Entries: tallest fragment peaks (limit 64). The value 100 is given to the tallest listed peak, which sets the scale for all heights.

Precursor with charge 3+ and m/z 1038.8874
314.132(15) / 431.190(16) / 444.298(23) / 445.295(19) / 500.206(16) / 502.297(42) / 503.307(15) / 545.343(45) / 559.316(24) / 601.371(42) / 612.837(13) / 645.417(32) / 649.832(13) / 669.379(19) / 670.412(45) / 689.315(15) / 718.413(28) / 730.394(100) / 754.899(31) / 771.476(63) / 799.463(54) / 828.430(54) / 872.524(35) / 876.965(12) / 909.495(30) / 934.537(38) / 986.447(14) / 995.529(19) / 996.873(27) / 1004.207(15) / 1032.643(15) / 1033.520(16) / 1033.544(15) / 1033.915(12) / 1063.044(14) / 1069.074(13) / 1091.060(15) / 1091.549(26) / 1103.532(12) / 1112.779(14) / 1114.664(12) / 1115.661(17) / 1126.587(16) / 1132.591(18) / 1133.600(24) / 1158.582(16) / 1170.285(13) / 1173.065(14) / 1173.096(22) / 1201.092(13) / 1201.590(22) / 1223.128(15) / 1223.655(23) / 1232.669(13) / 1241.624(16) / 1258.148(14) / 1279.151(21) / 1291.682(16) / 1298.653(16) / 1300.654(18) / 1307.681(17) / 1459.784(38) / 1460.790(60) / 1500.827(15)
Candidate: KLDVTIEPSEE[Carbamidomethyl]PLFPADELYGIVGANLK (prob. 20%); KLDVTIEPSE[Carbamidomethyl]EPLFPADELYGIVGANLK (prob. 20%); anything else (prob. 60%)
Positional isomers that this scan does not fully resolve.
Interpreted peaks (best match): {"y5": 502.297, "y6": 601.371, "y8": 771.476, "y9": 934.537, "y12": 1291.682, "y14": 1459.784, "y14^2": 730.394, "y21^2": 1158.582, "y22^2": 1223.128, "b6": 670.412, "b7": 799.463, "b11": 1298.653, "b11^2": 649.832, "b13^2": 754.899, "b14^2": 828.430, "b15^2": 876.965, "b19^2": 1091.060, "b21^2": 1201.092, "int. PADELY": 689.315, "b21^2 isotope": 1201.590, "y14 isotope": 1460.790}

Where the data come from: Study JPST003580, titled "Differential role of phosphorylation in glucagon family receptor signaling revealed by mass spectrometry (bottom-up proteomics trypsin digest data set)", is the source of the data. Sample organism: Homo sapiens. Experimental condition: strain: FreeStyle 293-F; material: cells; treatment: biotinylated GCGR antagonist; dose: 1 µM; time: 10 min. The protein sample was treated with trypsin for digestion.